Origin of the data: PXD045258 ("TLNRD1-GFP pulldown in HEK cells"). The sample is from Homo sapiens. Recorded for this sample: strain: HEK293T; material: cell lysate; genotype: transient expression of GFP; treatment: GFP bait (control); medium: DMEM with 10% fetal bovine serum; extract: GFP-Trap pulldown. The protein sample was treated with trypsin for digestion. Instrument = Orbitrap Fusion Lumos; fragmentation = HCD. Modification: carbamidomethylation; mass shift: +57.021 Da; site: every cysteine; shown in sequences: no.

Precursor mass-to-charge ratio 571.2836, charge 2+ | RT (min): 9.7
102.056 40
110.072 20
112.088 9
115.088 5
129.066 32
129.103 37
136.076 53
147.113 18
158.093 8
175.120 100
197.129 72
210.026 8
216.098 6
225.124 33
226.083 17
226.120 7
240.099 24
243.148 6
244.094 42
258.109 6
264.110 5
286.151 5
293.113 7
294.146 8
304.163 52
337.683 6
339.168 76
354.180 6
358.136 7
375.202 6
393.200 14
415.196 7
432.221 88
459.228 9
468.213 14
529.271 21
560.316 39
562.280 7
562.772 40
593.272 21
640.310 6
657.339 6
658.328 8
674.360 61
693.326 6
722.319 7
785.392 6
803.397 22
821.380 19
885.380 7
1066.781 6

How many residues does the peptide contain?
Number of residues: 9.

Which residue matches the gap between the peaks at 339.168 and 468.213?
The observed gap, 129.045, agrees with the residue mass of glutamate (E), 129.043.

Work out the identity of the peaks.
175.12 -> y1, 304.16 -> y2, 432.22 -> y3, 560.32 -> y4, 674.36 -> y5, 337.68 -> y5++, 803.40 -> y6, 459.23 -> y7++, 225.12 -> b2, 339.17 -> b3, 468.21 -> b4, 158.09 -> y1-NH3, 286.15 -> y2-H2O, 415.20 -> y3-NH3, 657.34 -> y5-NH3, 785.39 -> y6-H2O, 393.20 -> y6-H2O++, 693.33 -> b6-NH3, 821.38 -> b7-NH3, 197.13 -> a2, 562.28 -> parent-H2O++, 562.77 -> parent-NH3++, 216.10 -> internal NE-CO, 226.08 -> internal NE-H2O, 240.10 -> internal QE-H2O, 243.15 -> internal NK, 244.09 -> internal NE, 258.11 -> internal QE, 358.14 -> internal NEN, 102.06 -> immonium E, 112.09 -> immonium R-NH3

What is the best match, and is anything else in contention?
(pyro)-QLNENKQER
Est. probability: 0.99

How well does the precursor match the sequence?
That is an error of +0.3 ppm, since the calculated m/z is 571.2835.

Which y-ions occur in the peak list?
y1, y2, y3, y4, y5, y6 and y7.

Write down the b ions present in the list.
b2, b3 and b4.